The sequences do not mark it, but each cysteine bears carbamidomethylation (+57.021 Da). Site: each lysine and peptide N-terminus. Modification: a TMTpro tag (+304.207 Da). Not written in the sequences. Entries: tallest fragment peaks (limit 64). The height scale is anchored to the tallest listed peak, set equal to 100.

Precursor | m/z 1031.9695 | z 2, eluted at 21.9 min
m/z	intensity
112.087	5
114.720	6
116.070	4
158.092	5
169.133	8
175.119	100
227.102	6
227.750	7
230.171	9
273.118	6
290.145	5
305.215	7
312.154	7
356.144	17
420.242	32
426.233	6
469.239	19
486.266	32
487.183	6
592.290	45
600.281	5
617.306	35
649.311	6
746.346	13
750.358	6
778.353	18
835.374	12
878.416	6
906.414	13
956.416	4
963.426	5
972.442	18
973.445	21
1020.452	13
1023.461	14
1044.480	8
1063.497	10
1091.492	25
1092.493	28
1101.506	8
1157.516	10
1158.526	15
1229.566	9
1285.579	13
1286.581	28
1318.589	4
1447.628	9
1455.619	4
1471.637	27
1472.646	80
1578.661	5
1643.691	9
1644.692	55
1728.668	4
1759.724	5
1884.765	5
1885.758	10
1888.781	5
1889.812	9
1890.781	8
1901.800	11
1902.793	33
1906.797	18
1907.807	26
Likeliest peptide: DGDGEGAGGAPEEMPVDR (prob. 0.99)
Chemical formula: C77[13C]7H132N22[15N]2O34S | Calculated monoisotopic mass: 2061.9234 Da | Precursor mass error: +0.5 ppm | Matched intensity: 60% | Bond coverage: 14 of 17 | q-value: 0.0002 | Protein: Retinoic acid receptor RXR-beta (RXRB, P28702) | Location: 286-303 | Taxon: Homo sapiens | Observed mass: 2061.924 Da | Stretches of unproven order: G2-D3, P11-E12, P15-V16
Peak labels: 112.087 [imm(R-NH3)]; 158.092 [y1-NH3]; 175.119 [y1]; 227.102 [int(PE)]; 273.118 [y2-NH3]; 290.145 [y2]; 305.215 [cleaved tag]; 312.154 [int(PVD)]; 356.144 [int(PEE)]; 420.242 [b1]; 469.239 [y4-NH3]; 486.266 [y4]; 487.183 [int(PEEM)]; 592.290 [b3]; 600.281 [y5-NH3]; 617.306 [y5]; 649.311 [b4]; 746.346 [y6]; 750.358 [a5]; 778.353 [b5]; 835.374 [b6]; 878.416 [a7]; 906.414 [b7]; 963.426 [b8]; 972.442 [y8]; 973.445 [y8 isotope]; 1020.452 [b9]; 1023.461 [precursor-NH3 2+]; 1063.497 [a10]; 1091.492 [b10]; 1092.493 [b10 isotope]; 1157.516 [y11]; 1285.579 [y13]; 1471.637 [y15]; 1643.691 [y17]

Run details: This one is from Homo sapiens. Experimental condition: material: cells. Proteolysis was carried out with trypsin. Note that fragmentation was by HCD.